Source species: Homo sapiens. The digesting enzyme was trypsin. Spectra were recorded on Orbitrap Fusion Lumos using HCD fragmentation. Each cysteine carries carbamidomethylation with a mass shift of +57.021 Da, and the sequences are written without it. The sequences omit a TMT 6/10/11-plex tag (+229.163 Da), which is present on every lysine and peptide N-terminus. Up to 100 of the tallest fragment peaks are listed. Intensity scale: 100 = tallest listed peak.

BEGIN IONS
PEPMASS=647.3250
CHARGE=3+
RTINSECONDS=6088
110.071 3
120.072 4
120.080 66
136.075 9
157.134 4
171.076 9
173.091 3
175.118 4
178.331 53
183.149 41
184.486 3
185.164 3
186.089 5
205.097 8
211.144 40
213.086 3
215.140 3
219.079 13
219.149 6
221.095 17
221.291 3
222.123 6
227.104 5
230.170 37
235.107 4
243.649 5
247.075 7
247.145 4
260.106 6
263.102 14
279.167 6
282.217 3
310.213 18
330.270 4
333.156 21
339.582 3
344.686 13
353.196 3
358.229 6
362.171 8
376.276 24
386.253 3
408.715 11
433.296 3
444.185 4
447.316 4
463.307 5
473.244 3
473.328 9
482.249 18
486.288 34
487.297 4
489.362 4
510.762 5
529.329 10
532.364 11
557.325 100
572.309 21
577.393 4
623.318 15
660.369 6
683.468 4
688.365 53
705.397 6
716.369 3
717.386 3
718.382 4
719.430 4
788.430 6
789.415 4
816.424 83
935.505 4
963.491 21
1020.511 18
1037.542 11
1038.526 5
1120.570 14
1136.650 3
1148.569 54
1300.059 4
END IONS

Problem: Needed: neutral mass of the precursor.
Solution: That works out to 1938.953 Da: (m/z − 1.00728) × 3.

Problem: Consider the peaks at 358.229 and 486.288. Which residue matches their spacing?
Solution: Taking the difference yields 128.059, in agreement with glutamine (Q), residue mass 128.059.

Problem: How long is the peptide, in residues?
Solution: 16 residues in total.

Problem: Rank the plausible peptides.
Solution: GAQAMQFGQPLVFDMA
How sure: almost certain, 99%

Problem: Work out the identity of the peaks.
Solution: 120.08 imm F, 183.15 internal PL-CO, 186.09 internal GQ, 205.10 internal FG, 211.14 internal PL, 219.08 internal DM-CO, 219.15 internal VF-CO, 221.10 y2, 230.17 tag ion, 235.11 internal FD-CO, 247.08 internal DM, 247.15 internal VF, 260.11 internal MQ, 263.10 internal FD, 310.21 internal PLV, 333.16 internal QFG, 358.23 b2, 362.17 internal VFD, 486.29 b3, 529.33 a4, 557.33 b4, 572.31 internal PLVFD, 660.37 a5, 688.37 b5, 788.43 a6, 816.42 b6, 963.49 b7, 1020.51 b8, 1120.57 a9, 1148.57 b9

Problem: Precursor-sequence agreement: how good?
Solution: We calculate m/z 647.3251, so the error is -0.2 ppm.